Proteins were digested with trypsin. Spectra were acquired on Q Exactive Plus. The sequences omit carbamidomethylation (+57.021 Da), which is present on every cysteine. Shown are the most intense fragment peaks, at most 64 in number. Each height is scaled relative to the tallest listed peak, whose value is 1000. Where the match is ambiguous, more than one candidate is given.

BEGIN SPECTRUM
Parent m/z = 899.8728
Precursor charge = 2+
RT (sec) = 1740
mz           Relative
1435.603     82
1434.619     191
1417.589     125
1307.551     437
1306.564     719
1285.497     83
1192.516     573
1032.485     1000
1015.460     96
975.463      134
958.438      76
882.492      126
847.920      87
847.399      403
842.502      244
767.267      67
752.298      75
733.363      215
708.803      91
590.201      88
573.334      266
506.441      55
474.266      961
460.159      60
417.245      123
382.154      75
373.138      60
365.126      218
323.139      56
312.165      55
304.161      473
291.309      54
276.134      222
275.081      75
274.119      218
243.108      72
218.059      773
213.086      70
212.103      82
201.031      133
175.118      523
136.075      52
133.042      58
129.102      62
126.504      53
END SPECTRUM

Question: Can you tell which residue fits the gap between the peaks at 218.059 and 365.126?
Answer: The gap is 147.067, which matches phenylalanine (F), residue mass 147.068.

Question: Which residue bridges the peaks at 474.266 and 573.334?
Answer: Between the peaks lies a gap of 99.068, matching valine (V), for which the residue mass is 99.068.

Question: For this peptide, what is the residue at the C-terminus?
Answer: It is arginine (R).

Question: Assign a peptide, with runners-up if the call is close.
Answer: GCFQNCGQNCVGIER, confident, 99%

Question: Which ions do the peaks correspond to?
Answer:
133.042: C(cam) immonium
175.118: y1
218.059: b2
243.108: internal-QN
275.081: internal-NC
276.134: internal-FQ
304.161: y2
365.126: b3
417.245: y3
460.159: internal-QNCG
474.266: y4
573.334: y5
590.201: b5-NH3
708.803: y12-H2O^2
733.363: y6
847.399: y7
958.438: y8-NH3
975.463: y8
1015.460: y9-NH3
1032.485: y9
1192.516: y10
1306.564: y11
1417.589: y12-NH3
1434.619: y12

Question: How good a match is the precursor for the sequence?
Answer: The error is -1.9 ppm relative to the theoretical m/z of 899.8745.

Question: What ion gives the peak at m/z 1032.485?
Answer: Peak m/z 1032.485 -> y9: the last 9 residues (GQNCVGIER), charge 1+.

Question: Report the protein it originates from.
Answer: Aldehyde dehydrogenase (PHATRDRAFT_20445, B7FZZ1), residues 261 to 275.

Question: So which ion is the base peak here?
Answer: The identity of the m/z 1032.485 peak is y9: the last 9 residues (GQNCVGIER), charge 1+.